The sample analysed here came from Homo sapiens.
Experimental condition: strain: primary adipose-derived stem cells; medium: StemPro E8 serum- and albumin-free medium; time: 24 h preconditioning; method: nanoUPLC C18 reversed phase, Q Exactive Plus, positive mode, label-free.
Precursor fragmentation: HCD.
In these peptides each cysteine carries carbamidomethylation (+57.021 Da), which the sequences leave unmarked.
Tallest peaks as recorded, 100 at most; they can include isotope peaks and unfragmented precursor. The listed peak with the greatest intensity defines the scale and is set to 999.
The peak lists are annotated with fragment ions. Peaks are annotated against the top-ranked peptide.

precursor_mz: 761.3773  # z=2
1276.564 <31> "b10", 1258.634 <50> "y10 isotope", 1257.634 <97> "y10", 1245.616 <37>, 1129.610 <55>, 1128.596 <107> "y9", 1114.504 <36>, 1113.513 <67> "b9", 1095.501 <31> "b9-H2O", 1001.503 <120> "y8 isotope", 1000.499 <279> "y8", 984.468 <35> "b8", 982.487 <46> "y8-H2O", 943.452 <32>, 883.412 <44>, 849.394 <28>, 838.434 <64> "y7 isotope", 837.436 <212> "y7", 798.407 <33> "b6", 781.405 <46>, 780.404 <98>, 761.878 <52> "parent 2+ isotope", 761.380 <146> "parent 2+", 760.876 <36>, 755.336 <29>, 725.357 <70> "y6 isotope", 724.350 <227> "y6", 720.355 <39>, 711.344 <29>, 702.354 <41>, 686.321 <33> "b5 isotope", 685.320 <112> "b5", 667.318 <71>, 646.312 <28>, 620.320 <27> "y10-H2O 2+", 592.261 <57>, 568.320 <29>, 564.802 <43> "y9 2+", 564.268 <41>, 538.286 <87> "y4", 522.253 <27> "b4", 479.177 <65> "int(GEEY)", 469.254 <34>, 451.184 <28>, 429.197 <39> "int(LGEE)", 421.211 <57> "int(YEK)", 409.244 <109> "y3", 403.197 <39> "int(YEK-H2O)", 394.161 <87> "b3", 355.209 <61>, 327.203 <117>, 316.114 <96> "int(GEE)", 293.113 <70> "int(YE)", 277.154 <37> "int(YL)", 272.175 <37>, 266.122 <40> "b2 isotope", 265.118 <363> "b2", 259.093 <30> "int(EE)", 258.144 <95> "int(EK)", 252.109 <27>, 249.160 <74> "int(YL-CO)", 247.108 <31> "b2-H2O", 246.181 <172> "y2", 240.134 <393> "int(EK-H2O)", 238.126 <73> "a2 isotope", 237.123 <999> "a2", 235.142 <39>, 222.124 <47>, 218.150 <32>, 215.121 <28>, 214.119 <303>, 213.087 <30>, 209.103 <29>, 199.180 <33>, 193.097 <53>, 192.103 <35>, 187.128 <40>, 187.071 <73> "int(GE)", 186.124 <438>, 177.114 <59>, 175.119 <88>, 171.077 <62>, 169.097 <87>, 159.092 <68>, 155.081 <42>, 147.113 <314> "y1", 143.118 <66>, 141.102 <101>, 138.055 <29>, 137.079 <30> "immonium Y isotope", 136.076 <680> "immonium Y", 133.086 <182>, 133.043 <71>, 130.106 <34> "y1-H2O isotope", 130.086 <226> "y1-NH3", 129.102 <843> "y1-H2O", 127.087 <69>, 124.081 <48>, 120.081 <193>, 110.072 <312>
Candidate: TYEKYLGEEYVK (prob. 99%)
Calculated monoisotopic mass: 1520.7399 Da | Bonds covered: 9 of 11 | Protein: Serotransferrin (TF, P02787) | Protein positions: 665-676 | Residues whose order the peaks leave open: T1-Y2, G7-E8